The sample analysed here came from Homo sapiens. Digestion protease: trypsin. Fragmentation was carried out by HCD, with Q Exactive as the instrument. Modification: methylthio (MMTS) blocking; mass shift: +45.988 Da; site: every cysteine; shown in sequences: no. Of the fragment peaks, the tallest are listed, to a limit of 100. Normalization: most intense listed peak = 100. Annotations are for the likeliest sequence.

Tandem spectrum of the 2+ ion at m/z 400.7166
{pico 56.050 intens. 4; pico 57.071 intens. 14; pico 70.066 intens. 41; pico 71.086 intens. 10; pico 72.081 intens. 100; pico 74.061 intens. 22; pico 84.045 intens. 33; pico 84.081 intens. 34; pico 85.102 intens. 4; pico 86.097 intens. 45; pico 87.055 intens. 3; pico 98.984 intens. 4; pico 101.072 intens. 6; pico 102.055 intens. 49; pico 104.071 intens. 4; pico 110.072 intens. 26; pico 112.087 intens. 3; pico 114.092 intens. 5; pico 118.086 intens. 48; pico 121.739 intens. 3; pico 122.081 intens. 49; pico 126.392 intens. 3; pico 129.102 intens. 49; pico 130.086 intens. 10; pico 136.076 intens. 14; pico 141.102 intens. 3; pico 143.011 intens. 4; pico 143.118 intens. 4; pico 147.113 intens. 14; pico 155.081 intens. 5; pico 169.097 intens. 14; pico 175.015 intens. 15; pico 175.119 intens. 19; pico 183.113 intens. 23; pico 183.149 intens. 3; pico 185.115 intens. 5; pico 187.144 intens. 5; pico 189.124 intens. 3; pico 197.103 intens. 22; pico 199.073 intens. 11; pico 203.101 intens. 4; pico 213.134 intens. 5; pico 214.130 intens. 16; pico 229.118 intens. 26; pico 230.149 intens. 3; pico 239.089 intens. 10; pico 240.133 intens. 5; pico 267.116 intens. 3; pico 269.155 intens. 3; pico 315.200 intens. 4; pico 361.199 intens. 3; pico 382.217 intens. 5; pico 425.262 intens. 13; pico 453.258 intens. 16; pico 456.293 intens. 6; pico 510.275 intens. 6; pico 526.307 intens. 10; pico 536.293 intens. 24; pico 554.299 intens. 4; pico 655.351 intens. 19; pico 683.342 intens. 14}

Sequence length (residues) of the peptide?
8 residues long.

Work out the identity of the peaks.
118.086: y1+; 214.130: b2+; 382.217: b4+; 453.258: b5+; 554.299: b6+; 683.342: b7+; 229.118: y2-H2O+; 197.103: b2-NH3+; 536.293: b6-H2O+; 425.262: a5+; 526.307: a6+; 655.351: a7+; 240.133: internal PAA; 70.066: imm P; 72.081: imm V; 74.061: imm T; 84.045: imm E-H2O; 102.055: imm E; 112.087: imm R-NH3

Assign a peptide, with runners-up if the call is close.
GRPAATEV
Certainty: 0.95